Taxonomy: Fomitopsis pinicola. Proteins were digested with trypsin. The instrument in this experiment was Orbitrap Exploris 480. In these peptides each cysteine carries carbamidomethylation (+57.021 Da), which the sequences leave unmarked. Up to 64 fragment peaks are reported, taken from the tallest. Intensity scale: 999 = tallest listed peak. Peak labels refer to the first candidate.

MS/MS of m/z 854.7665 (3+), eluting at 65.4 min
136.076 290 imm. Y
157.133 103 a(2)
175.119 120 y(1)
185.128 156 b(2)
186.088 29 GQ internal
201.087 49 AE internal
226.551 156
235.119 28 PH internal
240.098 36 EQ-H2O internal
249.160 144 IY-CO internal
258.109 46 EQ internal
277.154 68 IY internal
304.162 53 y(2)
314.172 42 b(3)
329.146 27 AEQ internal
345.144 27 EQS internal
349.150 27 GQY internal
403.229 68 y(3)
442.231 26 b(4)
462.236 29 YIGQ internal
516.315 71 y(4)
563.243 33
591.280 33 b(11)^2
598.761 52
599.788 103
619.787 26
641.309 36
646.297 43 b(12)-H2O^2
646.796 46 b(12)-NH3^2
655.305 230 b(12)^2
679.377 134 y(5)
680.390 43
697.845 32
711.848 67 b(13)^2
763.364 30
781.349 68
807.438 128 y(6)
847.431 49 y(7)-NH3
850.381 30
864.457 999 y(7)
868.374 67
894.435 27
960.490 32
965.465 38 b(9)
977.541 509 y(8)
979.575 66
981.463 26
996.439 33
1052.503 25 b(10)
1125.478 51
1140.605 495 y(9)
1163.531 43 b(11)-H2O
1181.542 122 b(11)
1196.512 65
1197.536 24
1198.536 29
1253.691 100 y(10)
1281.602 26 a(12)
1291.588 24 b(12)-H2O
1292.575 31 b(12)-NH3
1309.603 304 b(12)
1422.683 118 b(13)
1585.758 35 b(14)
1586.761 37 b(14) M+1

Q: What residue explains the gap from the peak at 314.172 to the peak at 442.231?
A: The spacing comes out at 128.059. That corresponds to glutamine (Q), residue mass 128.059.

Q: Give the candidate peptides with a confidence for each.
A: IAEQSPHTTSEQIYIGQYLVER (99%)